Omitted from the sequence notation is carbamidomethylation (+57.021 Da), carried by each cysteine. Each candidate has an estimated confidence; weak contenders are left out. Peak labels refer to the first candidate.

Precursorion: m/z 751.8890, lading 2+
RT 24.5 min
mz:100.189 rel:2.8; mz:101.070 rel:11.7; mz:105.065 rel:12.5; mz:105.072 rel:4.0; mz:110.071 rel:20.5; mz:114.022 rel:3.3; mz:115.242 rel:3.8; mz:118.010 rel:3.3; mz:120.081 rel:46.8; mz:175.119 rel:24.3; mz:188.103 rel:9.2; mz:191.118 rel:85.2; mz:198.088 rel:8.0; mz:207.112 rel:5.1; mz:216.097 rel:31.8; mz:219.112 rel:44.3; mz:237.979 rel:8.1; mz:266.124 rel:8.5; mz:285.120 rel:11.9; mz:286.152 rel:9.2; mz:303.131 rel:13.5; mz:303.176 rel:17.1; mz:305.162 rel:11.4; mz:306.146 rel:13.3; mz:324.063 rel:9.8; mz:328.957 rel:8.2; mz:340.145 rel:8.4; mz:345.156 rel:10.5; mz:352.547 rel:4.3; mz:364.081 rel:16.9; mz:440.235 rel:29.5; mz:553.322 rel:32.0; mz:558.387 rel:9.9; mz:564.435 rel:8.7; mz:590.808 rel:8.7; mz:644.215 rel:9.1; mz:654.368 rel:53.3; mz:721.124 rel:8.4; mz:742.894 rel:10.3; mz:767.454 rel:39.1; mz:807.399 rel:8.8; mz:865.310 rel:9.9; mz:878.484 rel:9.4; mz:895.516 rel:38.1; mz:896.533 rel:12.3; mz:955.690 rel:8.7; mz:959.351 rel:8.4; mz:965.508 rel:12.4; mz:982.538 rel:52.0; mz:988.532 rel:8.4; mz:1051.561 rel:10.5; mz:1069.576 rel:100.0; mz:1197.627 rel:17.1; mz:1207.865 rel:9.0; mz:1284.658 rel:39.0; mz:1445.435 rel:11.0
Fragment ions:
  175.119 y1 +R
  303.176 y2 +Q
  440.235 y3 +H
  553.322 y4 +L
  654.368 y5 +T
  767.454 y6 +L
  895.516 y7 +Q
  982.538 y8 +S
  1069.576 y9 +S
  1197.627 y10 +Q
  1284.658 y11 +S
  219.112 b2 +AF
  306.146 b3 +S
  286.152 y2-NH3
  878.484 y7-NH3
  965.508 y8-NH3
  1051.561 y9-H2O
  590.808 y10-NH3²⁺
  191.118 a2
  742.894 precursor-H2O²⁺
  188.103 int(SQ-CO)
  198.088 int(SQ-H2O)
  216.097 int(SQ)
  266.124 int(HQ)
  285.120 int(SQS-H2O)
  303.131 int(SQS)
  101.070 Imm-Q
  110.071 Imm-H
  120.081 Imm-F
Call: AFSQSSQLTLHQR, confident, 99%
Elemental formula: C64H103N21O21; Precursor mass error: -0.2 ppm; Precursor neutral mass: 1501.763 Da; Residues the ladder does not order: A1-F2

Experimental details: Conditions of this sample: run type: standard. The spectra were recorded with HCD fragmentation. These are synthetic peptides, not a digest.